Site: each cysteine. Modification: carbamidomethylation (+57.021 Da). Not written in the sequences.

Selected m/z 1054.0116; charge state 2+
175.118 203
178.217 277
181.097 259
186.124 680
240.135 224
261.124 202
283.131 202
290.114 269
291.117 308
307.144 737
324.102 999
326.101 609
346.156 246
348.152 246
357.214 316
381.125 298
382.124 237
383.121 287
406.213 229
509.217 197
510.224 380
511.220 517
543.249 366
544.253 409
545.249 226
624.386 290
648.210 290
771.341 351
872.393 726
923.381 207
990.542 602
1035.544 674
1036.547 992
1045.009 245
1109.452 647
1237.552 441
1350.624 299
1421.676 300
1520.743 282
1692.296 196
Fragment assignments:
b2-H2O	240.135
y2-NH3	290.114
y2	307.144
b3	357.214
y8	923.381
precursor-H2O²⁺	1045.009
y10	1109.452
y11	1237.552
y12	1350.624
y13	1421.676
y14	1520.743
ID: EKVTEVALKGEGTEEAECK 90%
Modifications: only the fixed ones
Formula: C87H147N23O35S
Theoretical neutral mass: 2106.0151 Da
Precursor error: -3.0 ppm
From protein: A-kinase anchor protein 12 (AKAP12, Q02952)
Organism: Homo sapiens
Measured neutral mass: 2106.009 Da
Order taken from the database: E1-V3, T4-E5, G10-E11, G12-E17, C18-K19

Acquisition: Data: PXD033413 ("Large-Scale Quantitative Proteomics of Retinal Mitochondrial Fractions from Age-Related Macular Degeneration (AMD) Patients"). The sample originates from Homo sapiens. Experimental condition: material: retinal pigment epithelium, organelle-enriched fraction; clinical group: early AMD (Minnesota Grading System stage 2). Protein digestion was performed with trypsin. Measurements were performed with Orbitrap Fusion Lumos as the instrument.